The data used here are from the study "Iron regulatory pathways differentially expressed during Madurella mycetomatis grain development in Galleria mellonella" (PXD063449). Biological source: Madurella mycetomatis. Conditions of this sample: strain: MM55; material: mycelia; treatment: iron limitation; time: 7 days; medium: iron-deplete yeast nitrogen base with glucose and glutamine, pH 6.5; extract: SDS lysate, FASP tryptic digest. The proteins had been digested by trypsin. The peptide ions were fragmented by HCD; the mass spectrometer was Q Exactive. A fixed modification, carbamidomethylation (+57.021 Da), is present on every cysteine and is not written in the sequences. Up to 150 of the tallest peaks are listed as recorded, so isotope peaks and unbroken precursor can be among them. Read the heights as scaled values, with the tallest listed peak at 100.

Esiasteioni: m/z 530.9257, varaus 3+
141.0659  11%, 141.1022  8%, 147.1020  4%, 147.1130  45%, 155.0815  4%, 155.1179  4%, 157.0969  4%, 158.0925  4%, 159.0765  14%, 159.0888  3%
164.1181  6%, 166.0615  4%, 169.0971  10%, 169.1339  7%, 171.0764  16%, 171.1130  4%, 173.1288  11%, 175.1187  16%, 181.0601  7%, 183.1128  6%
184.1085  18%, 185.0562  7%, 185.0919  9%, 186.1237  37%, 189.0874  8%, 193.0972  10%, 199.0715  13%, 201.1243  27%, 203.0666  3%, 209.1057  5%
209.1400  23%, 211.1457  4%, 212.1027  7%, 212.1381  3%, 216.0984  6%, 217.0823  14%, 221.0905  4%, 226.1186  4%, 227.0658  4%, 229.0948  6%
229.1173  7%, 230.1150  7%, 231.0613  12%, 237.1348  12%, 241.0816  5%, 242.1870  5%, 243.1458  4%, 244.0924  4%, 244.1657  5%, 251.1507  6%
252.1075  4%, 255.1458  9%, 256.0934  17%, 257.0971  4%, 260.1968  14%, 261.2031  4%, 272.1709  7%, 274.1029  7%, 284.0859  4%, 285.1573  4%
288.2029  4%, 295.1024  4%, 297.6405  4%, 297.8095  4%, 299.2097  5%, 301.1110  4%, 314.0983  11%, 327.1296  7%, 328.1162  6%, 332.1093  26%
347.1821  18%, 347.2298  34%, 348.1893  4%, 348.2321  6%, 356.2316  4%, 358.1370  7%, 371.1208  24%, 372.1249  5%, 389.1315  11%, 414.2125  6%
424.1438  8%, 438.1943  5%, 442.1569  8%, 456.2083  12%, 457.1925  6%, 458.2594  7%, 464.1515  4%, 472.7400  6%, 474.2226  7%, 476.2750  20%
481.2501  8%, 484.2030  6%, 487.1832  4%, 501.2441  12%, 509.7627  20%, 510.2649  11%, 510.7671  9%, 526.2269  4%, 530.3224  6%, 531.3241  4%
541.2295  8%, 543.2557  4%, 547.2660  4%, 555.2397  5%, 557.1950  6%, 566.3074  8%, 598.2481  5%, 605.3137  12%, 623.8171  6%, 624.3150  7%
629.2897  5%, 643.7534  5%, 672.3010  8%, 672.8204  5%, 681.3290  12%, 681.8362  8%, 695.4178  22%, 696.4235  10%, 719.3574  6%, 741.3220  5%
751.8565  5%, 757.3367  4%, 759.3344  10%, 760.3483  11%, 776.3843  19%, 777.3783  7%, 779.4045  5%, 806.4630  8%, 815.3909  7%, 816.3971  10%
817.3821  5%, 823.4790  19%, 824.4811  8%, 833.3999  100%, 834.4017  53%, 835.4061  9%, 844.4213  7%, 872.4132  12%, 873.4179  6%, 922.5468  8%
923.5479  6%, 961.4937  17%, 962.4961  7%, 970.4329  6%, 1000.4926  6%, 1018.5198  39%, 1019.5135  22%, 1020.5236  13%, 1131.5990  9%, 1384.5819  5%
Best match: AGTDDLGKGGNEESLK [secure]
Precursor error: +1.2 ppm
Matched intensity: 46%
Cleavages seen: 13 of 15
Specificity: one end was not made by the enzyme
Order not fixed by the main ion series: A1-T3
Annotated peaks: 147.1130 (y1) | 212.1027 (b3-H2O) | 229.0948 (int(GGN)) | 230.1150 (b3) | 242.1870 (y2-H2O) | 243.1458 (int(GKG)) | 256.0934 (int(GTD-H2O)) | 257.0971 (int(GTD-H2O) isotope) | 260.1968 (y2) | 261.2031 (y2 isotope) | 274.1029 (int(GTD)) | 299.2097 (int(LGK)) | 314.0983 (int(TDD-H2O)) | 327.1296 (b4-H2O) | 332.1093 (int(TDD)) | 347.2298 (y3) | 348.2321 (y3 isotope) | 356.2316 (int(LGKG)) | 358.1370 (int(GGNE)) | 389.1315 (int(GTDD)) | 442.1569 (b5-H2O) | 458.2594 (y4-H2O) | 472.7400 (y9-NH3(2+)) | 476.2750 (y4) | 481.2501 (y9(2+)) | 501.2441 (y10-NH3(2+)) | 509.7627 (y10(2+)) | 510.2649 (y10(2+) isotope) | 510.7671 (y10(2+) 2nd isotope) | 555.2397 (b6-H2O) | 566.3074 (y11(2+)) | 605.3137 (y5) | 623.8171 (y12(2+)) | 624.3150 (y12(2+) isotope) | 672.8204 (y13-NH3(2+)) | 681.3290 (y13(2+)) | 681.8362 (y13(2+) isotope) | 719.3574 (y6) | 751.8565 (y15-NH3(2+)) | 776.3843 (y7) | 815.3909 (b9) | 833.3999 (y8) | 834.4017 (y8 isotope) | 835.4061 (y8 2nd isotope) | 844.4213 (a10) | 872.4132 (b10) | 873.4179 (b10 isotope) | 961.4937 (y9) | 962.4961 (y9 isotope) | 1018.5198 (y10) | 1131.5990 (y11)